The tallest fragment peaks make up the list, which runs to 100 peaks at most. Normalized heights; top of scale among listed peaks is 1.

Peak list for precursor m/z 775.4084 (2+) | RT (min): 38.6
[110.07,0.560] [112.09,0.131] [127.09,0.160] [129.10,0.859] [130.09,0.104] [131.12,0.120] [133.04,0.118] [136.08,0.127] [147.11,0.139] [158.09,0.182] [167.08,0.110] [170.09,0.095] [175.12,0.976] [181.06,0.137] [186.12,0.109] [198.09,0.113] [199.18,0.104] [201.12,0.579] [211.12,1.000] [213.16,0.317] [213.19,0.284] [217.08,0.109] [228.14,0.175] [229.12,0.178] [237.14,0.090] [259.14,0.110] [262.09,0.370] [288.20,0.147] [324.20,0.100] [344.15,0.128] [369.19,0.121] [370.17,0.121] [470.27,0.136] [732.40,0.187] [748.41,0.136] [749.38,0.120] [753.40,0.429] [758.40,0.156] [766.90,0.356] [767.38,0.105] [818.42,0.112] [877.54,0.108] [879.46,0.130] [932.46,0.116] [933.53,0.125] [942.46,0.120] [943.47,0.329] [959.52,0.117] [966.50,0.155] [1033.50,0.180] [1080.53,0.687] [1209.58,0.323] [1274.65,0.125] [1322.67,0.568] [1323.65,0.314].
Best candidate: ARLENSFNTLQTR
Match confidence: 99%
Modifications: none
Formula: C65H108N22O22
Monoisotopic mass: 1548.8009 Da
Explained intensity: 44%
Bond coverage: 10 of 12
From protein: F-actin cross-linking protein (DPMN_090261, A0A9D4KXE1)
Location: 331-343
Neutral mass: 1548.802 Da
Fragment ions: 211.12 [b2-NH3], 175.12 [y1], 1080.53 [y9], 1322.67 [y11], 766.90 [prec-NH3(2+)], 1209.58 [y10], 732.40 [y6], 158.09 [y1-NH3], 1033.50 [b9], 228.14 [b2], 966.50 [y8], 470.27 [b4], 112.09 [imm R-NH3], 879.46 [y7], 1274.65 [b11], 932.46 [b8], 818.42 [b7], 259.14 [y2-NH3], 324.20 [b3-NH3]

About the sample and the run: The biological source of the sample is Dreissena polymorpha. Peptides were produced with trypsin as the protease. Instrument used: Q Exactive HF.